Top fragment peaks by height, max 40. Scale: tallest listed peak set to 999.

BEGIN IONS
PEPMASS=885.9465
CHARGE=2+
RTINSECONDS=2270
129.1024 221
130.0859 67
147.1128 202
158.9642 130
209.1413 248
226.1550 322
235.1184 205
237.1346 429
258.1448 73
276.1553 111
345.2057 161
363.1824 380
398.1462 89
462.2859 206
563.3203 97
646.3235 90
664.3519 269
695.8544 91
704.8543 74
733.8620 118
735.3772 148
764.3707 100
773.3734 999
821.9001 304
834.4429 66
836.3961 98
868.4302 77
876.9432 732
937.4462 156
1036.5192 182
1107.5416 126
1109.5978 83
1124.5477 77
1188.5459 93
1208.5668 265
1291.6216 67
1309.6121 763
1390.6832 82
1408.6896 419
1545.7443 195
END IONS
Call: KPHVTGDVTGDTTVSEK, firm
Formula: C74H123N21O29; Calculated mass: 1769.8796 Da; Mass error: -0.6 ppm; Bond coverage: 11 of 16; Precursor neutral mass: 1769.878 Da; Specificity: one end was not made by the enzyme
Fragment ions:
y1-H2O 129.1024
y1-NH3 130.0859
y1 147.1128
internal HV-CO 209.1413
b2 226.1550
internal PH 235.1184
internal HV 237.1346
y2-H2O 258.1448
y2 276.1553
b3-H2O 345.2057
y3 363.1824
b4 462.2859
b5 563.3203
b13-H2O²⁺ 646.3235
y6 664.3519
b14-H2O²⁺ 695.8544
b14²⁺ 704.8543
b7 735.3772
y15-H2O²⁺ 764.3707
y15²⁺ 773.3734
y16²⁺ 821.9001
b8 834.4429
y8 836.3961
parent-H2O²⁺ 876.9432
y9 937.4462
y10 1036.5192
b11 1107.5416
b13-H2O 1291.6216
y13 1309.6121
b14-H2O 1390.6832
b14 1408.6896
y15 1545.7443

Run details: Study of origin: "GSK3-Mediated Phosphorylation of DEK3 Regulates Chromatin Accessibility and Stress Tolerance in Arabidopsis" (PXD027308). Organism of origin: Arabidopsis thaliana. Sample details: material: seedling nuclei; time: 10 days old; genotype: DEK3 T313D-GFP (phospho-mimic); treatment: GFP immunoprecipitation; extract: anti-GFP pull-down of cross-linked nuclear extract. Proteins were proteolysed with trypsin. MS instrument: Q Exactive | fragmentation: HCD.